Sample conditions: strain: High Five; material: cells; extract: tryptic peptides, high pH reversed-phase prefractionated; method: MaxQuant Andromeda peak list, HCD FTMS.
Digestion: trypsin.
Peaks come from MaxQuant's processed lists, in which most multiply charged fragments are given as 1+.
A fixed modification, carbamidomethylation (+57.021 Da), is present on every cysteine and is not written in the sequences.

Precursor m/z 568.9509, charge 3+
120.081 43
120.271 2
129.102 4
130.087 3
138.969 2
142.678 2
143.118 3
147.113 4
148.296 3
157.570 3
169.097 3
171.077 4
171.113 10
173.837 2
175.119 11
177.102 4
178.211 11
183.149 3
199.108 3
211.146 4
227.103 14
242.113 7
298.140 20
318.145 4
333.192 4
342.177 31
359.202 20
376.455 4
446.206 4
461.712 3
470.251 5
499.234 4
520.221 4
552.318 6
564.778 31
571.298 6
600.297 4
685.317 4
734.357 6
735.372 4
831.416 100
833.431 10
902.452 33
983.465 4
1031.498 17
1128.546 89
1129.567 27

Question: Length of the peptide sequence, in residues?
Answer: It contains 15 residues.

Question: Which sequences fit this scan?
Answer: LGFSTAPEAPYTHWK
Probability: 0.99

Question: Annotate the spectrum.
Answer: 831.416 y6 | 1128.546 y9 | 120.081 imm. F | 902.452 y7 | 564.778 y9++ | 298.140 internal-APE | 1031.498 y8 | 227.103 internal-PE | 171.113 b2 | 734.357 y5 | 571.298 y4 | 470.251 y3 | 600.297 y10++ | 147.113 y1 | 129.102 y1-H2O | 333.192 y2 | 169.097 internal-AP | 199.108 internal-PE-CO | 143.118 a2 | 130.087 y1-NH3